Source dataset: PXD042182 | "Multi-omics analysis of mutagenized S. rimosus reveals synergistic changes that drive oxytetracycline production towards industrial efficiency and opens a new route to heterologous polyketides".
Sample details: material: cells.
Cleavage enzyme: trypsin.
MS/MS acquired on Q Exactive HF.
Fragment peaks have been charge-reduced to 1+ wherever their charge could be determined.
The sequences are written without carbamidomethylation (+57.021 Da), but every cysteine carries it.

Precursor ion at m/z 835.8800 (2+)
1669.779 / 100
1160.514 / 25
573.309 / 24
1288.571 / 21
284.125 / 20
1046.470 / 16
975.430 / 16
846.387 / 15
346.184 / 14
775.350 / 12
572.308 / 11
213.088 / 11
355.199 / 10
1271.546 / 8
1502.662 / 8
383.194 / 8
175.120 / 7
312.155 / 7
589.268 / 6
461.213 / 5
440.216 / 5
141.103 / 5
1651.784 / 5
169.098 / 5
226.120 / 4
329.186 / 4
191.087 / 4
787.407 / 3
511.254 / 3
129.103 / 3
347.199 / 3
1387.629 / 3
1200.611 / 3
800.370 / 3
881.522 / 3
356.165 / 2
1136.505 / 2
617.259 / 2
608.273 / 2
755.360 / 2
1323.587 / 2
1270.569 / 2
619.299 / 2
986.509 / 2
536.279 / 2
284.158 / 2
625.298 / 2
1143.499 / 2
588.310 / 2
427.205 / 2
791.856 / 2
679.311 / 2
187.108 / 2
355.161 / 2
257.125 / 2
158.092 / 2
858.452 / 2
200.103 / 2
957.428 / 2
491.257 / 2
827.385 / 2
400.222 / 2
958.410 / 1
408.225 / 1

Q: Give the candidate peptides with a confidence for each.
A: APDVQNAEAWQDGNR
Probability: 99%

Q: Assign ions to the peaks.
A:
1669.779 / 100 ?
1160.514 / 25 y10+
573.309 / 24 ?
1288.571 / 21 y11+
284.125 / 20 b3+
1046.470 / 16 y9+
975.430 / 16 y8+
846.387 / 15 y7+
346.184 / 14 y3+
775.350 / 12 y6+
572.308 / 11 ?
213.088 / 11 PD internal
355.199 / 10 a4+
1271.546 / 8 y11-NH3+
1502.662 / 8 y13+
383.194 / 8 b4+
175.120 / 7 y1+
312.155 / 7 PDV internal
589.268 / 6 y5+
461.213 / 5 y4+
440.216 / 5 PDVQ internal
141.103 / 5 a2+
1651.784 / 5 ?
169.098 / 5 b2+
226.120 / 4 ?
329.186 / 4 ?
191.087 / 4 ?
787.407 / 3 ?
511.254 / 3 b5+
129.103 / 3 ?
347.199 / 3 ?
1387.629 / 3 y12+
1200.611 / 3 ?
800.370 / 3 y14++
881.522 / 3 ?
356.165 / 2 ?
1136.505 / 2 ?
617.259 / 2 ?
608.273 / 2 b6-NH3+
755.360 / 2 ?
1323.587 / 2 ?
1270.569 / 2 y11-H2O+
619.299 / 2 ?
986.509 / 2 ?
536.279 / 2 ?
284.158 / 2 ?
625.298 / 2 b6+
1143.499 / 2 ?
588.310 / 2 ?
427.205 / 2 ?
791.856 / 2 y14-NH3++
679.311 / 2 b7-NH3+
187.108 / 2 ?
355.161 / 2 ?
257.125 / 2 ?
158.092 / 2 y1-NH3+
858.452 / 2 ?
200.103 / 2 ?
957.428 / 2 y8-H2O+
491.257 / 2 ?
827.385 / 2 ?
400.222 / 2 ?
958.410 / 1 y8-NH3+
408.225 / 1 ?

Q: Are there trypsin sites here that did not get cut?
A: None present.

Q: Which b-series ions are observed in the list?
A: b2, b3, b4, b5 and b6.